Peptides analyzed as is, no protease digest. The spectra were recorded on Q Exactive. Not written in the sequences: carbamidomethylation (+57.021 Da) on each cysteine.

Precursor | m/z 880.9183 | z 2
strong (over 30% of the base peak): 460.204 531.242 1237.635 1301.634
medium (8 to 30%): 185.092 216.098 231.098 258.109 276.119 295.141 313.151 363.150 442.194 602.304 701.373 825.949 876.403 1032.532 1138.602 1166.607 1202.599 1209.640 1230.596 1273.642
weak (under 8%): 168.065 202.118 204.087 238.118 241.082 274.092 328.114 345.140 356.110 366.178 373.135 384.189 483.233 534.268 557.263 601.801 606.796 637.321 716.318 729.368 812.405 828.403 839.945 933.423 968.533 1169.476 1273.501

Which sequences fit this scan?
GPDGRFVM[+15.9949]GPTVAPSQE (0.99)

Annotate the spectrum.
276.119 y2+
363.150 y3+
460.204 y4+
531.242 y5+
828.403 y8+
483.233 b5+
729.368 b7+
876.403 b8+
933.423 b9+
1230.596 b12+
1301.634 b13+
258.109 y2-H2O+
345.140 y3-H2O+
442.194 y4-H2O+
812.405 b8-CH4SO+
557.263 b11-H2O++
606.796 b12-H2O++
1237.635 b13-CH4SO+
701.373 a7+
1202.599 a12+
1273.642 a13+
185.092 int. PS
216.098 int. SQ
295.141 int. PSQ-H2O
313.151 int. PSQ
384.189 int. APSQ